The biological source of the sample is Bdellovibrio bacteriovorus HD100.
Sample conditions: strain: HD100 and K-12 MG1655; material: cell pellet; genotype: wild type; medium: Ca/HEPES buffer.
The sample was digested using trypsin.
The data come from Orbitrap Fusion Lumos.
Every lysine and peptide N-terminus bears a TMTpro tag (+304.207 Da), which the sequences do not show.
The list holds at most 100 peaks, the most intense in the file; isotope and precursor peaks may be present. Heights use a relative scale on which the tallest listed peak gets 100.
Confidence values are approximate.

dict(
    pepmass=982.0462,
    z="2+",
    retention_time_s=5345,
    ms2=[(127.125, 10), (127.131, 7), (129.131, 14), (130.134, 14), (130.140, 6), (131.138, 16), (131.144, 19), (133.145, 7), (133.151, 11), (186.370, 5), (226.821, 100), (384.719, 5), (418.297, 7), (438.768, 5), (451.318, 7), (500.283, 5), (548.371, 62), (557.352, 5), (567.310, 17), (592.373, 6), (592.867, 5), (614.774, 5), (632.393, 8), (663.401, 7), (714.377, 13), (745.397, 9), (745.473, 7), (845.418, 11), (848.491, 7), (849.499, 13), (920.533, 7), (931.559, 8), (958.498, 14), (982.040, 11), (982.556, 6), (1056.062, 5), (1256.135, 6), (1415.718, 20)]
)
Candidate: FDFMITQLDPK (confident)
PTMs: only the fixed ones
Molecular formula: C79[13C]14H145N15[15N]4O24S
Intensity explained: 54%
Bond coverage: 7 of 10
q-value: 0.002
From protein: 30S ribosomal protein S1 (B9G79_12765, A0A1Z3NA98)
Residues: 166-176
Taxon: Bdellovibrio bacteriovorus
Neutral mass: 1962.078 Da
Fragment assignments: 127.13 is reporter ion, 127.13 is reporter ion, 129.13 is reporter ion, 130.13 is reporter ion, 130.14 is reporter ion, 131.14 is reporter ion, 131.14 is reporter ion, 133.15 is reporter ion, 133.15 is reporter ion, 451.32 is y1, 548.37 is y2, 567.31 is b2, 663.40 is y3, 714.38 is b3, 845.42 is b4, 958.50 is b5, 982.04 is precursor^2+, 1415.72 is b9
Apparently also in the isolation window: IVDIWLAPAETK, charge 2, m/z 982.59; its peaks: 632.39 is b3, 745.47 is b4, 849.50 is y5, 920.53 is y6, 931.56 is b5